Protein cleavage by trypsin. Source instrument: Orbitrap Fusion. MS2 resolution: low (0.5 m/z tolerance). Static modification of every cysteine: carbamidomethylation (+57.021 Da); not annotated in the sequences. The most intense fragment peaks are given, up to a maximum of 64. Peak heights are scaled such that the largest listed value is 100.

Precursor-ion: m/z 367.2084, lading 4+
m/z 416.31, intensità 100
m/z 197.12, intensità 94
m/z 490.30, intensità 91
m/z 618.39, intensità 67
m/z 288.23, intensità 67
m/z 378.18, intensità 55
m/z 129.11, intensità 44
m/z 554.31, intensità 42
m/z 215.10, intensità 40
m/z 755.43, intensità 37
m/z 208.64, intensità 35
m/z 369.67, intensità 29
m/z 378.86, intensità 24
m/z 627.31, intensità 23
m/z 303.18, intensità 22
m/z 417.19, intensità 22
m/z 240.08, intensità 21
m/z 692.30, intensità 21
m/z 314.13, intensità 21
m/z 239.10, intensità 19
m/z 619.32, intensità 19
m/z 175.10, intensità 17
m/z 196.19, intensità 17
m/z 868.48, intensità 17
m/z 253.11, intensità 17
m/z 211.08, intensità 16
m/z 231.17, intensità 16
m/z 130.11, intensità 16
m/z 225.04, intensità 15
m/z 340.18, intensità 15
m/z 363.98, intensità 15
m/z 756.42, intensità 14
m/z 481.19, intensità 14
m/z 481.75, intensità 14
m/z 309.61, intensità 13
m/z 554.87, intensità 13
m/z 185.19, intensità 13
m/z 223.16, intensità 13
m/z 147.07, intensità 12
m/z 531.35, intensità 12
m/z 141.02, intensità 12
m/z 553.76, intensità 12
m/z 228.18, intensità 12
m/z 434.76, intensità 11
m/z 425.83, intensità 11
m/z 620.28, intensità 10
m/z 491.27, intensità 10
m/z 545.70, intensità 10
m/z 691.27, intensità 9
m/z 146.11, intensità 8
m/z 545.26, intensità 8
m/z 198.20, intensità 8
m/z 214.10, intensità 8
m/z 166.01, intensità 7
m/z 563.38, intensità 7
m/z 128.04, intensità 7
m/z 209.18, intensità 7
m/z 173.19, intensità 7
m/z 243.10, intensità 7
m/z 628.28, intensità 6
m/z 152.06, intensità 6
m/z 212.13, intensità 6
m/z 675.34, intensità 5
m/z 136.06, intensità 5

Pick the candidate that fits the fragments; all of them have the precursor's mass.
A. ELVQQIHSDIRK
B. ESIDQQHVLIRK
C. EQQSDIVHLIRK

Choice A (ELVQQIHSDIRK). b and y ions matched in the spectrum: 13 for A, 7 for B and 6 for C.

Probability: 99%
Fragment ions:
y1 +K	147.07
y2 +R	303.18
y2++	152.06
y3 +I	416.31
y3++	208.64
y4 +D	531.35
y5 +S	618.39
y6 +H	755.43
y6++	378.18
y7 +I	868.48
y7++	434.76
b2 +EL	243.10
y1-H2O	129.11
a2	215.10
a3	314.13
y3 M+1	417.19
y5 M+1	619.32
y6 M+1	756.42